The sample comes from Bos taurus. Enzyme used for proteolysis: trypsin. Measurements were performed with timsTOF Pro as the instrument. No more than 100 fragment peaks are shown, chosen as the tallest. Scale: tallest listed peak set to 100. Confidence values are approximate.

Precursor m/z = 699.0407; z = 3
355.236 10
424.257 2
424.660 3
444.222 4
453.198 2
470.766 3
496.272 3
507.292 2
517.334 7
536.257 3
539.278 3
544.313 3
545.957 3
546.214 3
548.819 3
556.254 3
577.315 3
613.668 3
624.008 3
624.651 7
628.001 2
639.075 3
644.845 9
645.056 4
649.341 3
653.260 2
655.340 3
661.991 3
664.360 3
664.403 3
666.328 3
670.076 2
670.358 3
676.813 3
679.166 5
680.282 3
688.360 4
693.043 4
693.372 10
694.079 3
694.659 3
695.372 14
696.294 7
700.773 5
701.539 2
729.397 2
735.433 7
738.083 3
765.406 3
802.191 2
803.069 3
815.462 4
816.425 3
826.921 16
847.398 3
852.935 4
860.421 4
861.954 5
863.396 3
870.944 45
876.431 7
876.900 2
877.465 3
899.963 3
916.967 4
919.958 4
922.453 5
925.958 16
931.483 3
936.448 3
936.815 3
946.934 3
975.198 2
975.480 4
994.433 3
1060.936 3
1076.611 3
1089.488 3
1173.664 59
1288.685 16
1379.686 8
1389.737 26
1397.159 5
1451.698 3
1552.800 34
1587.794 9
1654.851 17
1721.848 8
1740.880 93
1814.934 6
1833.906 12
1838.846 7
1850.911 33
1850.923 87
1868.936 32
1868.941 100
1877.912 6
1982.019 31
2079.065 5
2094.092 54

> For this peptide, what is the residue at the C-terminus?
Lysine, i.e. K.

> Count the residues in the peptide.
Residues: 18.

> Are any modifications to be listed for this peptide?
None.

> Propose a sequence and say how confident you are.
#1 ILQSTYTDPNNLAFKEIK (0.99)

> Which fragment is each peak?
* 355.236 = b3
* 424.257 = b4-18
* 453.198 = int(STYT)
* 517.334 = y4
* 644.845 = y11^2
* 664.403 = y5
* 688.360 = b6-18
* 693.043 = parent-18^3
* 693.372 = parent-17^3
* 695.372 = y12^2
* 735.433 = y6
* 870.944 = y15^2
* 922.453 = b8
* 1076.611 = y9
* 1173.664 = y10
* 1288.685 = y11
* 1389.737 = y12
* 1552.800 = y13
* 1740.880 = y15
* 1850.923 = y16-18
* 1868.941 = y16
* 1982.019 = y17

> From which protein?
Maltase-glucoamylase (MGAM, A0ABI0NWJ5), residues 858 to 875.